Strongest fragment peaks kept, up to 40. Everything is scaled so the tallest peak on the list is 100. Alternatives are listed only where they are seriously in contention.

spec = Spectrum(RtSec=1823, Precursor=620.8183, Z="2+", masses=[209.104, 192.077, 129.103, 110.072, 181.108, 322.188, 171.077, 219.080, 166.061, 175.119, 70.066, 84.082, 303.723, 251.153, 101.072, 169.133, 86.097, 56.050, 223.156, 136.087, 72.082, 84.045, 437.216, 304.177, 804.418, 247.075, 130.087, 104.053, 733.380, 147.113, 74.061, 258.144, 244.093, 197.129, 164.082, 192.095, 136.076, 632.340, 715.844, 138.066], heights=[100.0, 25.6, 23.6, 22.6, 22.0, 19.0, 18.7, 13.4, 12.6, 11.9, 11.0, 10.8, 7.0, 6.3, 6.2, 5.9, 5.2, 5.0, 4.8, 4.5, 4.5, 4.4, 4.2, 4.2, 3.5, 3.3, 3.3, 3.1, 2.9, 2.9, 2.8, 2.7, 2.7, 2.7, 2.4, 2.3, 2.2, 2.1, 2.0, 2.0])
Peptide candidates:
#1 AHLDATTNLER [99%]
Monoisotopic mass: 1239.6208 Da
Precursor mass error: +1.0 ppm
Bond coverage: 6 of 10
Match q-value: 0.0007
Taxon: Fructobacillus tropaeoli
Measured neutral mass: 1239.622 Da
Residues whose order the peaks leave open: A1-H2, T7-E10
Annotated peaks:
74.061 → immonium T
84.045 → immonium E-H2O
86.097 → immonium L/I
110.072 → immonium H
175.119 → y1
181.108 → a2
209.104 → b2
223.156 → internal HL-CO
251.153 → internal HL
304.177 → b3-H2O
322.188 → b3
437.216 → b4
632.340 → y5
733.380 → y6
804.418 → y7

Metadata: Organism: Fructobacillus tropaeoli. The sample: strain: CRL 2034; material: cell-free extract; medium: MRSf; time: 24 h growth; extract: size-exclusion chromatography selenium peak fraction, trypsin digest. Peptides were produced with trypsin as the protease. Tandem mass spectra were obtained on Q Exactive HF by means of HCD fragmentation.